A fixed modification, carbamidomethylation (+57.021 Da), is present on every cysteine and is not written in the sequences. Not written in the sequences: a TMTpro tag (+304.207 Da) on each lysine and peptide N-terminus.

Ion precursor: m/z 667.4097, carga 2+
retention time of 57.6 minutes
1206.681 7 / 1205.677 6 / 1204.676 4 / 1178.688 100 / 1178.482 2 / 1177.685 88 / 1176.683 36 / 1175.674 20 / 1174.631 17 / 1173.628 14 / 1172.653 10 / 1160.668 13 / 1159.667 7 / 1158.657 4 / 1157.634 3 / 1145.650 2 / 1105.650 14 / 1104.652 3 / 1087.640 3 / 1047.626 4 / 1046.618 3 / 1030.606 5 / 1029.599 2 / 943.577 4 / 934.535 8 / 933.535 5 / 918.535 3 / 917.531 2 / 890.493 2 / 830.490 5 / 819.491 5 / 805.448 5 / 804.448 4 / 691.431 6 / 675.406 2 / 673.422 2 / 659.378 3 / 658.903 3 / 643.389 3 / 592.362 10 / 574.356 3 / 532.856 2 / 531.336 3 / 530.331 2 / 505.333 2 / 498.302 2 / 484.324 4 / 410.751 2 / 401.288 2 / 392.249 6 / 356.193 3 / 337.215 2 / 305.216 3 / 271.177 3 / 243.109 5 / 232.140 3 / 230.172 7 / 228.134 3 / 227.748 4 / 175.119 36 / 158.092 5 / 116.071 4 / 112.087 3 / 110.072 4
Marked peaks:
- y(1) +R, 175.119
- y(3) +LI, 401.288
- y(5) +QN, 643.389
- b(1) +S, 392.249
- b(2) +L, 505.333
- b(3) +S, 592.362
- b(4) +V, 691.431
- b(5) +Q, 819.491
- b(6) +N, 933.535
- b(7) +L, 1046.618
- y(1)-NH3, 158.092
- y(2)-NH3, 271.177
- y(4)-NH3, 498.302
- b(3)-H2O, 574.356
- b(4)-H2O, 673.422
- b(7)-NH3, 1029.599
- prec-NH3++, 658.903
- imm R-NH3, 112.087
- whole tag, 305.216
Proposed peptide: SLSVQNLIR [99%]
Theoretical neutral mass: 1332.8050 Da
Precursor mass error: -0.1 ppm
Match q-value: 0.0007
From protein: Potassium voltage-gated channel subfamily KQT member 5 (KCNQ5, Q9NR82)
Protein positions: 829-837
Organism: Homo sapiens
Stretches of unproven order: none
Further peaks fit a co-eluting peptide: AAVEELLER, 2+, precursor 667.38. Ions: y(4) 530.331, y(5) 659.378, b(5) 804.448, b(6) 917.531, b(7) 1030.606

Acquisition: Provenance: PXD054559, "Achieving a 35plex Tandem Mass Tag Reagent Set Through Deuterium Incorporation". Origin (species): Homo sapiens. Sample conditions: material: cells. Enzyme: trypsin. How were the ions fragmented? By HCD.